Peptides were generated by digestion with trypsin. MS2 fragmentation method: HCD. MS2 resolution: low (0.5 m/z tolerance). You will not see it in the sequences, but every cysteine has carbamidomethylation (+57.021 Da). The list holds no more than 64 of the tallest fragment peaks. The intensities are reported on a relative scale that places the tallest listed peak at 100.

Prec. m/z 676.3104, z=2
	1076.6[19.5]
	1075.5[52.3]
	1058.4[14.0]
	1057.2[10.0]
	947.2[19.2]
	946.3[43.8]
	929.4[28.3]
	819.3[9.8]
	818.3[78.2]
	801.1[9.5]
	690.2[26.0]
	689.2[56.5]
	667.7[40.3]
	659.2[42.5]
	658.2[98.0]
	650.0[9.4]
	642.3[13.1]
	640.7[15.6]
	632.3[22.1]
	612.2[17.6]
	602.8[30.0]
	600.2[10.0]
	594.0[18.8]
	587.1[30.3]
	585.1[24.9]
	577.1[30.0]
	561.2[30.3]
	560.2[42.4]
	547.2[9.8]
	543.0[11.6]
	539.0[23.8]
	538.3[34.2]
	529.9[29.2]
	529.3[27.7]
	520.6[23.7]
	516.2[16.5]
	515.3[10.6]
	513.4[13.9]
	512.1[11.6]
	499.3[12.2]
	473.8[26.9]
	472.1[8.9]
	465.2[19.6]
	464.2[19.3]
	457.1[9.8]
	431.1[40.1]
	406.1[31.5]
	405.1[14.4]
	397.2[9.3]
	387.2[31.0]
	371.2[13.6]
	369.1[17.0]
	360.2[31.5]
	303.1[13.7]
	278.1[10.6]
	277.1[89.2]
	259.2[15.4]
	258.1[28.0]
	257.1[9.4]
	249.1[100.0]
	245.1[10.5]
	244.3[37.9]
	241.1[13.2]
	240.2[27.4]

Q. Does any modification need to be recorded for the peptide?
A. No modification to report.

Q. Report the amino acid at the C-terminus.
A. Lysine, i.e. K.

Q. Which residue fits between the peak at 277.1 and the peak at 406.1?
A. Gap of 129.0 observed, consistent with residue mass 129.0 for glutamate (E).

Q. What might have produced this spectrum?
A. FEEQEEEAGRK (prob. 0.99)

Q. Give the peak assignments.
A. y2 +RK (303.1), y3 +G (360.2), y4 +A (431.1), y5 +E (560.2), y6 +E (689.2), y7 +E (818.3), y8 +Q (946.3), y8 2+ (473.8), y9 +E (1075.5), y9 2+ (538.3), y10 2+ +E (602.8), b2 +FE (277.1), b3 +E (406.1), y9-NH3 (1058.4), b4-H2O (516.2), a2 (249.1), parent-H2O 2+ (667.7), y6 M+1 (690.2), y7 M+1 (819.3), y8 M+1 (947.2), y9 M+1 (1076.6)

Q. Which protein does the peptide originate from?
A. Nitric oxide synthase oxygenase (nos, O34453), residues 312 to 322.

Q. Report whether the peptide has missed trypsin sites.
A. Yes: after R10 (1 in all).

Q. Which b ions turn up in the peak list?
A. b2 and b3.